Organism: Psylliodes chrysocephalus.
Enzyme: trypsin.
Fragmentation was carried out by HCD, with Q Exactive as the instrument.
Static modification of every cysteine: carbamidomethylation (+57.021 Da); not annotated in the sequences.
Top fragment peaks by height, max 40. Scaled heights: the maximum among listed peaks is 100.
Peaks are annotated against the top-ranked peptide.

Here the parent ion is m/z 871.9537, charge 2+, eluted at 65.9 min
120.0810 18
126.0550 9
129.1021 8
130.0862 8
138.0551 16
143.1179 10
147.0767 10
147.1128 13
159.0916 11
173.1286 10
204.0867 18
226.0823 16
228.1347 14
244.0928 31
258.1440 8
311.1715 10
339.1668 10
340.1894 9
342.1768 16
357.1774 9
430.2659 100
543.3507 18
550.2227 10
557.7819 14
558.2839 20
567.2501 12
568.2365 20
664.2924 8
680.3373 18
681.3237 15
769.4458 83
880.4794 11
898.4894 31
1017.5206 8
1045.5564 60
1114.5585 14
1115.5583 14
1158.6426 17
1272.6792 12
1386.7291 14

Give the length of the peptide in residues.
Length: 15 residues.

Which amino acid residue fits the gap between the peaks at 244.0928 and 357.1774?
Measured gap 113.0846 versus residue mass 113.0841: a match to leucine or isoleucine (L/I).

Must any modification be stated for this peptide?
No modification to report.

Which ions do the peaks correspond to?
147.1128: y1+
430.2659: y4+
543.3507: y5+
769.4458: y7+
898.4894: y8+
1045.5564: y9+
1158.6426: y10+
1272.6792: y11+
1386.7291: y12+
244.0928: b2+
357.1774: b3+
129.1021: y1-H2O+
130.0862: y1-NH3+
880.4794: y8-H2O+
226.0823: b2-H2O+
339.1668: b3-H2O+
567.2501: b5-H2O+
568.2365: b5-NH3+
680.3373: b6-H2O+
681.3237: b6-NH3+
228.1347: int(NL)
340.1894: int(PEL)
342.1768: int(NLN)
120.0810: imm. F

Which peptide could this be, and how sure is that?
ENLNNLFEPELPSVK
Probability: 0.99